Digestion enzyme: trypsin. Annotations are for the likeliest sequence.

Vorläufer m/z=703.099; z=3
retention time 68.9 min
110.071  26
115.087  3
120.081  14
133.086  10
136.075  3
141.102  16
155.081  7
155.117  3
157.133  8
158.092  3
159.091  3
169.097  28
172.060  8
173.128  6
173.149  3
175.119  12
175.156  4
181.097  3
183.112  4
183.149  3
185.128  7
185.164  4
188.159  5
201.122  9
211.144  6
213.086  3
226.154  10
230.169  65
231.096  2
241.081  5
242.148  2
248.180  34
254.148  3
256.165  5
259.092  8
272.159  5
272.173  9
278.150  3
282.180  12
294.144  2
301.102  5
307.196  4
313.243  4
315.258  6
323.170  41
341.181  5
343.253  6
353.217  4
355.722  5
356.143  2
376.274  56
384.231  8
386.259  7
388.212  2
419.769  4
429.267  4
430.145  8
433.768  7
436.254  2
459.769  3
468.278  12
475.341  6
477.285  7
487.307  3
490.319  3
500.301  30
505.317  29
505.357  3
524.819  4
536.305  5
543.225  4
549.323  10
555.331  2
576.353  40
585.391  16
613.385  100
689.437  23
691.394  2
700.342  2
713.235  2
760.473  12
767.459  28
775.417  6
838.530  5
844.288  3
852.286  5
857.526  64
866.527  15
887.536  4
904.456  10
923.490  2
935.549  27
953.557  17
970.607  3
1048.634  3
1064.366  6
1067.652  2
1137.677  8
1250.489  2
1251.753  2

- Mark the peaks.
  613.385 b4, 230.169 tag ion, 857.526 y6, 376.274 y1, 576.353 y3, 500.301 b3, 505.317 y2, 767.459 b6, 169.097 int(PA), 935.549 b8-H2O, 689.437 y4, 953.557 b8, 141.102 int(PA-CO), 585.391 a4, 866.527 b7, 282.180 int(ALP), 760.473 y5, 201.122 int(SI), 157.133 int(IA-CO), 1137.677 b10, 155.081 int(PG), 185.128 int(IA), 386.259 b2, 173.128 int(SI-CO), 211.144 int(LP), 838.530 a7, 341.181 int(PGVS), 256.165 int(ALA), 272.159 int(SIA), 429.267 y6²⁺, 183.112 int(SI-H2O), 353.217 int(ALPA), 487.307 y2-H2O, 183.149 int(LP-CO), 254.148 int(PGV), 970.607 y7, 1048.634 b9-H2O

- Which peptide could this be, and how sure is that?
  - [TMT6plex]-GVNLPGVSIALPALAEK[TMT6plex] - 99%

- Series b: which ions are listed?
  b2, b3, b4, b6, b7, b8 and b10.

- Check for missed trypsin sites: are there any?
  No.